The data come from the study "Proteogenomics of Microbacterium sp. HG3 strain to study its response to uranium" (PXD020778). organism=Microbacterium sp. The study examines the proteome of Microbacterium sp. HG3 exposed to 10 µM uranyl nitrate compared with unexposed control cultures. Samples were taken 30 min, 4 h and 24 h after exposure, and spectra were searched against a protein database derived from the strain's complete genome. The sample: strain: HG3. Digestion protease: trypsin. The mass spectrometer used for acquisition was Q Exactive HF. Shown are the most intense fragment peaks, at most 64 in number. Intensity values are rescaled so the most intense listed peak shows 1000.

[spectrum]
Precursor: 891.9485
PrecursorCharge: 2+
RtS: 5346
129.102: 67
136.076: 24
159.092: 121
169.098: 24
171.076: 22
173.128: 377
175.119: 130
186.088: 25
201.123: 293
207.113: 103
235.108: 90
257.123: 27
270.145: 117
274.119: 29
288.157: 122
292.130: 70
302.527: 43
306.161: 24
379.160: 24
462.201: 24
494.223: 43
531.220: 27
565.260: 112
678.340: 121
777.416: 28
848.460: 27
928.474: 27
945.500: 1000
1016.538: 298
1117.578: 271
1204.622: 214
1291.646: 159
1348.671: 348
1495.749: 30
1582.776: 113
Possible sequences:
1) TVSFGSSTAPAVIAGMMR | 0.99
Mods: none; Matched intensity: 92%; Bond coverage: 15 of 17; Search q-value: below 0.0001; Order taken from the database: T1-V2, G15-M16
Ions assigned: 169.10 [int. AP] | 173.13 [a2+] | 175.12 [y1+] | 201.12 [b2+] | 207.11 [int. SF-CO] | 235.11 [int. SF] | 270.15 [b3-H2O+] | 274.12 [int. SFG-H2O] | 288.16 [b3+] | 292.13 [int. SFG] | 306.16 [y2+] | 379.16 [int. SFGS] | 494.22 [y4+] | 565.26 [y5+] | 678.34 [y6+] | 777.42 [y7+] | 848.46 [y8+] | 928.47 [y9-NH3+] | 945.50 [y9+] | 1016.54 [y10+] | 1117.58 [y11+] | 1204.62 [y12+] | 1291.65 [y13+] | 1348.67 [y14+] | 1495.75 [y15+] | 1582.78 [y16+]